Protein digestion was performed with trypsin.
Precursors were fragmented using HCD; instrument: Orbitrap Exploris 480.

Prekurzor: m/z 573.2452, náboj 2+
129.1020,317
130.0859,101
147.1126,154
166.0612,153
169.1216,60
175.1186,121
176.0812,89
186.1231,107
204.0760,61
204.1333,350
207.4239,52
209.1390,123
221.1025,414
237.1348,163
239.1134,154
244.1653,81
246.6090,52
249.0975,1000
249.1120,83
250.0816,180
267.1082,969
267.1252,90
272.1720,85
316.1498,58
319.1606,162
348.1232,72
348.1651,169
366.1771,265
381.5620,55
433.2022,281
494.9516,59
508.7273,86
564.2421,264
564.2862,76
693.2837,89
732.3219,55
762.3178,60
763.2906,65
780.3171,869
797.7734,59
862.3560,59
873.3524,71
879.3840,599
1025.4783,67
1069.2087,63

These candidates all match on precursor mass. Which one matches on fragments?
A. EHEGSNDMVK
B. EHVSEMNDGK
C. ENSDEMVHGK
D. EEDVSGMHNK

Selected: B, EHVSEMNDGK. b and y ion matches: 4 for A, 11 for B, 3 for C and 2 for D.

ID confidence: 99%
What each peak is:
147.11 y1 +K
204.13 y2 +G
319.16 y3 +D
433.20 y4 +N
564.24 y5 +M
693.28 y6 +E
780.32 y7 +S
879.38 y8 +V
508.73 y9^2 +H
267.11 b2 +EH
366.18 b3 +V
129.10 y1-H2O
130.09 y1-NH3
186.12 y2-H2O
763.29 y7-NH3
862.36 y8-NH3
249.10 b2-H2O
348.17 b3-H2O
239.11 a2
209.14 internal HV-CO
237.13 internal HV
316.15 internal VSE
348.12 internal SEM